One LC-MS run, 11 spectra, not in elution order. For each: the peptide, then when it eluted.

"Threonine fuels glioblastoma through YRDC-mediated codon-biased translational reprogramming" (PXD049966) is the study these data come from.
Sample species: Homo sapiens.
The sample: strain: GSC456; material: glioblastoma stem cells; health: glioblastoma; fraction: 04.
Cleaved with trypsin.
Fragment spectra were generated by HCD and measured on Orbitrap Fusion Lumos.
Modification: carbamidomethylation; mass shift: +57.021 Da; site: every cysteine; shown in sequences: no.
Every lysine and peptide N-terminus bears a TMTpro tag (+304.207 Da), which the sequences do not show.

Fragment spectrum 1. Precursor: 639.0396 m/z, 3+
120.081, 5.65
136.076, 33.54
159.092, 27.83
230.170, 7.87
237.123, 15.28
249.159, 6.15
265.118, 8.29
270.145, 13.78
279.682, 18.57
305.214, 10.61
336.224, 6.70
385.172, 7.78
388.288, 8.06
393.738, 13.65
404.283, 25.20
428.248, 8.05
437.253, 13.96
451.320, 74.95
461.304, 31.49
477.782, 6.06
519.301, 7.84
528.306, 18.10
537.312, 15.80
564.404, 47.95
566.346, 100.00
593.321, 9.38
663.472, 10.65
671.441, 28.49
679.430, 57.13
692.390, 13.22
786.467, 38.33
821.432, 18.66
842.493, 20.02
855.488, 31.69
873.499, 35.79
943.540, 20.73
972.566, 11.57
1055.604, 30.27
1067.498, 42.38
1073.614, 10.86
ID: VGPLDSVTYLDK (near certain, 99%)
Assignments:
Y immonium 136.076
TY-CO internal 237.123
TY internal 265.118
whole tag 305.214
b1+ 404.283
y1+ 451.320
b2+ 461.304
y2+ 566.346
b4+ 671.441
y3+ 679.430
b5+ 786.467
y4+ 842.493
b6-H2O+ 855.488
b6+ 873.499
y5+ 943.540
b7+ 972.566
b8-H2O+ 1055.604
b8+ 1073.614
Likely also present: SNSVEMDWVLK [z=3] - y2+ 564.404, b3+ 593.321, y3+ 663.472, b4+ 692.390, b5+ 821.432, b7+ 1067.498
Retention time: 103.2 min

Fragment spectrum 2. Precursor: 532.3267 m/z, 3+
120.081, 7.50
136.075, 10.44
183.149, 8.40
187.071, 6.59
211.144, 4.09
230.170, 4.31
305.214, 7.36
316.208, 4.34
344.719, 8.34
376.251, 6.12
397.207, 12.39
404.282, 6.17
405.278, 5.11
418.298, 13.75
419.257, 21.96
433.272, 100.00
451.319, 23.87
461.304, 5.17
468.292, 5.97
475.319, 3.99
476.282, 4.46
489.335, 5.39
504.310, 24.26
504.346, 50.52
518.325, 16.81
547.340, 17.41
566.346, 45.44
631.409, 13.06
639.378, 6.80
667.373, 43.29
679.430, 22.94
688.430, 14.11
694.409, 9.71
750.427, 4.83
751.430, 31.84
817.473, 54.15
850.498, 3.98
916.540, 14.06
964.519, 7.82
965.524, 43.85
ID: VNIGEVLDK (near certain, 99%)
Assignments:
whole tag 305.214
b1+ 404.282
y1+ 451.319
b2+ 518.325
y2+ 566.346
b3+ 631.409
y3+ 679.430
b4+ 688.430
b5+ 817.473
b6+ 916.540
Retention time: 96.4 min

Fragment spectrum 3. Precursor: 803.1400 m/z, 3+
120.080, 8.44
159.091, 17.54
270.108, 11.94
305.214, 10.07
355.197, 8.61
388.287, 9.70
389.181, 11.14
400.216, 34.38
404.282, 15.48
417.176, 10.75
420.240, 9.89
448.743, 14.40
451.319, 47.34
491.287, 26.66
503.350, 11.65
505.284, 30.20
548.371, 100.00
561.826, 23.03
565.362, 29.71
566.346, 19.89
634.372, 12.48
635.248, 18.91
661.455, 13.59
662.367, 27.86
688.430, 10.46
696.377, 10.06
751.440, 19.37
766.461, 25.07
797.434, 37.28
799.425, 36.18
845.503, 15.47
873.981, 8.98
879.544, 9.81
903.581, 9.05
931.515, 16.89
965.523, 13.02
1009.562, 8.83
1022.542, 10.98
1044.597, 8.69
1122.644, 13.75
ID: DLEHPLLPDGILEIPK (near certain, 99%)
Assignments:
PDG internal 270.108
whole tag 305.214
b4++ 400.216
b1+ 420.240
b5++ 448.743
y1+ 451.319
b6++ 505.284
y2+ 548.371
b7++ 561.826
a3+ 634.372
y3+ 661.455
b3+ 662.367
b10++ 696.377
b4+ 799.425
b13++ 873.981
y5+ 903.581
b6+ 1009.562
b7+ 1122.644
Retention time: 119.2 min

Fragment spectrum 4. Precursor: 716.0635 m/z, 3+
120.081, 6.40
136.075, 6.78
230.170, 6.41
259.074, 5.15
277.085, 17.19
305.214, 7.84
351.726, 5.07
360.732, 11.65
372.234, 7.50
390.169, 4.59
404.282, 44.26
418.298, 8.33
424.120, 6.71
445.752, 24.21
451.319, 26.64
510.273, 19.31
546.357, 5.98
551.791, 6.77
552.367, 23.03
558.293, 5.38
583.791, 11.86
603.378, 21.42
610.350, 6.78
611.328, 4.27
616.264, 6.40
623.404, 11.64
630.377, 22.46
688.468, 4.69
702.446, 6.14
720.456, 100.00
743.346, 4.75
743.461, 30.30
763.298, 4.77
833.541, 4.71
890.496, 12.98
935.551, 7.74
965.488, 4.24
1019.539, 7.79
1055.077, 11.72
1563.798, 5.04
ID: VPELM[Oxidation]EM[Oxidation]FLPATK (near certain, 99%)
Assignments:
F immonium 120.081
M[Oxidation]E-H2O internal 259.074
M[Oxidation]E internal 277.085
whole tag 305.214
y4-H2O++ 351.726
y4++ 360.732
ELM[Oxidation] internal 390.169
b1+ 404.282
M[Oxidation]EM[Oxidation] internal 424.120
y1+ 451.319
y2+ 552.367
PELM[Oxidation]E internal 616.264
y3+ 623.404
b3+ 630.377
y4-H2O+ 702.446
y4+ 720.456
b4+ 743.461
PELM[Oxidation]EM[Oxidation] internal 763.298
y5+ 833.541
b5+ 890.496
b6+ 1019.539
Retention time: 106.4 min

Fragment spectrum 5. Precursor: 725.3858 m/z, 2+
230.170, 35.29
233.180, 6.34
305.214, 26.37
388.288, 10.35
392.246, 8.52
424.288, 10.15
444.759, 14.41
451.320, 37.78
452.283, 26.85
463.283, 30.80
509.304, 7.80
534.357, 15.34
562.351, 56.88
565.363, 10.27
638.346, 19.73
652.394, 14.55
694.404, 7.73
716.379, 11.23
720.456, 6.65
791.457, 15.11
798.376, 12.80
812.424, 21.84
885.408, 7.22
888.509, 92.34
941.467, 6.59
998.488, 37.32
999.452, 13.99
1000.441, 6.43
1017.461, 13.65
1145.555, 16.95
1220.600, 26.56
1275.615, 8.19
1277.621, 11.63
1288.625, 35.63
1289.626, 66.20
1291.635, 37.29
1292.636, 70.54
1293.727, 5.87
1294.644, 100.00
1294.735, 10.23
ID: FGECSNK (near certain, 99%)
Assignments:
whole tag 305.214
a1+ 424.288
y1+ 451.320
b1+ 452.283
b2+ 509.304
y2+ 565.363
b3+ 638.346
y3+ 652.394
parent-H2O++ 716.379
b4+ 798.376
y4+ 812.424
b5+ 885.408
y5+ 941.467
y6+ 998.488
b6+ 999.452
Retention time: 50.5 min

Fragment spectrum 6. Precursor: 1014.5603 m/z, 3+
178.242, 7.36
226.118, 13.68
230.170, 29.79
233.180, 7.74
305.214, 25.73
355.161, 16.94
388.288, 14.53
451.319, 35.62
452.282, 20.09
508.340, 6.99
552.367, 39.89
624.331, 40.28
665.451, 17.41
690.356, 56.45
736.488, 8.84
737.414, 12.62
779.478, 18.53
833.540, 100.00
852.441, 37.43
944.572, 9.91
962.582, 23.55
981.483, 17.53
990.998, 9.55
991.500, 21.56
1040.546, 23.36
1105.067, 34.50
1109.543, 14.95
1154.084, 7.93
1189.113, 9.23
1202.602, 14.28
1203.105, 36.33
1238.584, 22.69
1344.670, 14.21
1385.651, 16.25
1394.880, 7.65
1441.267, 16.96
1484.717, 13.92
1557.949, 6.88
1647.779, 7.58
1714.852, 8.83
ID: FGDLDEQEFVYKEPAITK (near certain, 99%)
Assignments:
whole tag 305.214
y1+ 451.319
b1+ 452.282
y2+ 552.367
b3+ 624.331
y3+ 665.451
y4+ 736.488
b4+ 737.414
y8++ 779.478
y5+ 833.540
b5+ 852.441
y6-H2O+ 944.572
y6+ 962.582
b6+ 981.483
b12++ 1040.546
b13++ 1105.067
b7+ 1109.543
b15++ 1189.113
b8+ 1238.584
b9+ 1385.651
y7+ 1394.880
b10+ 1484.717
y8+ 1557.949
b11+ 1647.779
Retention time: 107.7 min

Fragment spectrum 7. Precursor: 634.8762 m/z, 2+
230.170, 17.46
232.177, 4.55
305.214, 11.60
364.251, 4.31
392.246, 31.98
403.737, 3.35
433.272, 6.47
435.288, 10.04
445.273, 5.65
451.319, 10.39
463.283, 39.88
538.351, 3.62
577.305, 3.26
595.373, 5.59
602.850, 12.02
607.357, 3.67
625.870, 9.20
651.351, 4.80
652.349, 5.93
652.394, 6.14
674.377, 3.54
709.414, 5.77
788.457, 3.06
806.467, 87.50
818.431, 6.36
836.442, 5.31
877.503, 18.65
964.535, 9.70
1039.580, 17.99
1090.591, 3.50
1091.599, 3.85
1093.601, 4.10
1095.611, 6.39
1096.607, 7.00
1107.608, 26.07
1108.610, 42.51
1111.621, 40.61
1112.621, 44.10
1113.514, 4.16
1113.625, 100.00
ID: SAPGGGSK (near certain, 99%)
Assignments:
whole tag 305.214
a1+ 364.251
b1+ 392.246
y6++ 403.737
a2+ 435.288
b2-H2O+ 445.273
y1+ 451.319
b2+ 463.283
y2+ 538.351
y3+ 595.373
parent-H2O++ 625.870
y4+ 652.394
b5+ 674.377
y5+ 709.414
y6-H2O+ 788.457
y6+ 806.467
b7+ 818.431
y7+ 877.503
Retention time: 32.2 min

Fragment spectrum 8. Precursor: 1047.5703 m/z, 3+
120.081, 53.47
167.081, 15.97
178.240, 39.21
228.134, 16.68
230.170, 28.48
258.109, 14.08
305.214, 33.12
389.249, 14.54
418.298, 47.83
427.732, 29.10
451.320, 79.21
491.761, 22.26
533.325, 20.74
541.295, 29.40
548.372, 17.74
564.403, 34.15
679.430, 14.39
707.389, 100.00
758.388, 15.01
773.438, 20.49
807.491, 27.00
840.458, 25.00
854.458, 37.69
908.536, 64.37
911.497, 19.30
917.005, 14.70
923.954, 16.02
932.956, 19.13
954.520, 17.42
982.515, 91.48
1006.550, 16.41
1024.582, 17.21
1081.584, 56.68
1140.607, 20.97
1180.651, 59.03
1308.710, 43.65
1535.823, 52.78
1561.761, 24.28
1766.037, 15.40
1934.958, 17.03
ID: SSLDFQVVQPSLPDSNTITQDLK (near certain, 99%)
Assignments:
F immonium 120.081
QV internal 228.134
whole tag 305.214
y1+ 451.320
y2+ 564.403
y3+ 679.430
b4+ 707.389
y4+ 807.491
b5+ 854.458
y5+ 908.536
y14++ 917.005
a6+ 954.520
b6+ 982.515
b7+ 1081.584
b8+ 1180.651
b9+ 1308.710
y11+ 1535.823
Retention time: 124.3 min

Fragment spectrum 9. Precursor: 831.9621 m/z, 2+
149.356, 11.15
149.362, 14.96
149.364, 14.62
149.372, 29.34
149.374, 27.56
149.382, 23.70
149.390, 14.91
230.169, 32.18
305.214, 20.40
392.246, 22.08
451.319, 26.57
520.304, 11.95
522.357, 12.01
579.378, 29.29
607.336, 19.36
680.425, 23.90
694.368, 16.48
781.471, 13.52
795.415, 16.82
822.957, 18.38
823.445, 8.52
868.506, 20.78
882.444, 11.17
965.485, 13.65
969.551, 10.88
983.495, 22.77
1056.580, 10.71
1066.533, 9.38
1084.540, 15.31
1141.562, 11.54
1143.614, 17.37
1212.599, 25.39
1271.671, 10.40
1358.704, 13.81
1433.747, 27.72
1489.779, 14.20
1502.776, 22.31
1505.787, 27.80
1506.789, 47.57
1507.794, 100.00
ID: SQSSTSTTGAK (near certain, 99%)
Assignments:
whole tag 305.214
b1+ 392.246
y1+ 451.319
b2+ 520.304
y2+ 522.357
y3+ 579.378
b3+ 607.336
y4+ 680.425
b4+ 694.368
y5+ 781.471
b5+ 795.415
parent-H2O++ 822.957
parent-NH3++ 823.445
y6+ 868.506
b6+ 882.444
b7-H2O+ 965.485
y7+ 969.551
b7+ 983.495
y8+ 1056.580
b8-H2O+ 1066.533
b8+ 1084.540
b9+ 1141.562
y9+ 1143.614
b10+ 1212.599
y10+ 1271.671
Retention time: 30.2 min

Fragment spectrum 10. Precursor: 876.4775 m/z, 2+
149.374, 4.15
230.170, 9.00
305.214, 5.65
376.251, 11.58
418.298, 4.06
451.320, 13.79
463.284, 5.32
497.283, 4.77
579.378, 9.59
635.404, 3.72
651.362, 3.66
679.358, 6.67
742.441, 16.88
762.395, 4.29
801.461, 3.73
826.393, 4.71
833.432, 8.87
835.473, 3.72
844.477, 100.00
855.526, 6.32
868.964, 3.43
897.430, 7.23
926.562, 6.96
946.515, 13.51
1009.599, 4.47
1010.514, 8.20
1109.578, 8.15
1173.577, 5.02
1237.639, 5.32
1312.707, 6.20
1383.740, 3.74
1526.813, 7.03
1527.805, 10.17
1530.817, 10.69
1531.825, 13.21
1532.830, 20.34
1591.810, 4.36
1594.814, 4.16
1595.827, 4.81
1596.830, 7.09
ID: ASSEM[Oxidation]ALYQK (near certain, 99%)
Assignments:
whole tag 305.214
b1+ 376.251
y1+ 451.320
b2+ 463.284
y2+ 579.378
a4+ 651.362
b4+ 679.358
y3+ 742.441
b5-CH4SO+ 762.395
b5+ 826.393
b6-CH4SO+ 833.432
parent-CH4SO++ 844.477
y4+ 855.526
b6+ 897.430
y5+ 926.562
b7-CH4SO+ 946.515
y6-CH4SO+ 1009.599
b7+ 1010.514
b8-CH4SO+ 1109.578
b8+ 1173.577
b9-CH4SO+ 1237.639
y9-CH4SO+ 1312.707
Retention time: 59.1 min

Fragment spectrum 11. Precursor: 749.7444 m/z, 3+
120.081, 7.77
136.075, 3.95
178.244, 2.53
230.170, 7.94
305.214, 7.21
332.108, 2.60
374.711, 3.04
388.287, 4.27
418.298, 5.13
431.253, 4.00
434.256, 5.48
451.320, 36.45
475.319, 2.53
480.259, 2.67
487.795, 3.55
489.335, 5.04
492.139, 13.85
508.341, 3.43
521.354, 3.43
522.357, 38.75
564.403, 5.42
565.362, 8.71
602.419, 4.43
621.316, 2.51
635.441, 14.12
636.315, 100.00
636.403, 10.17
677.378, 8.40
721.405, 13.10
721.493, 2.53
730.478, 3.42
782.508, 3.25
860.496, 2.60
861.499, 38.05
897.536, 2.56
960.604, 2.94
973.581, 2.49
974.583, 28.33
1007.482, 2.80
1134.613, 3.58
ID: GLSDALICTDDFIAK (near certain, 98%)
Assignments:
F immonium 120.081
whole tag 305.214
TDD internal 332.108
y1+ 451.320
b2+ 475.319
CTDD internal 492.139
y2+ 522.357
y3+ 635.441
b4+ 677.378
y4+ 782.508
b6+ 861.499
y5+ 897.536
b7+ 974.583
b8+ 1134.613
Retention time: 119.2 min